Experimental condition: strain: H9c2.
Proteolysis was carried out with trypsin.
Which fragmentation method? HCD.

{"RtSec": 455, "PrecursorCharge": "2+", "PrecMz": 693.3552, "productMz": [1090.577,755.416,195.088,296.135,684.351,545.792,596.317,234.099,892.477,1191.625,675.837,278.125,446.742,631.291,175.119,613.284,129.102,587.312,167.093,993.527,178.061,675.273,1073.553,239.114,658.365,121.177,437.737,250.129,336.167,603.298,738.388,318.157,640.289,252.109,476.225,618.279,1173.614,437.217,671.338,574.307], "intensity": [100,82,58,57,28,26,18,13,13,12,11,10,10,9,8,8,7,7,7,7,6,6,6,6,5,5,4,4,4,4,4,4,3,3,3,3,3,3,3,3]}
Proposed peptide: GHTPTHPGALNQR
How sure: 99%
Modified residues: none; Monoisotopic mass: 1384.6960 Da; Bonds covered: 7 of 12; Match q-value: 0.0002
Peak assignments:
- 167.093: a2
- 175.119: y1
- 195.088: b2
- 239.114: HT internal
- 278.125: b3-H2O
- 296.135: b3
- 318.157: HTP-H2O internal
- 336.167: HTP internal
- 437.217: HTPT internal
- 446.742: y8 2+
- 476.225: b5-H2O
- 545.792: y10 2+
- 587.312: y11-H2O 2+
- 596.317: y11 2+
- 603.298: a6
- 613.284: b6-H2O
- 631.291: b6
- 658.365: y6
- 684.351: p-H2O 2+
- 738.388: y7-NH3
- 755.416: y7
- 892.477: y8
- 993.527: y9
- 1073.553: y10-NH3
- 1090.577: y10
- 1173.614: y11-H2O
- 1191.625: y11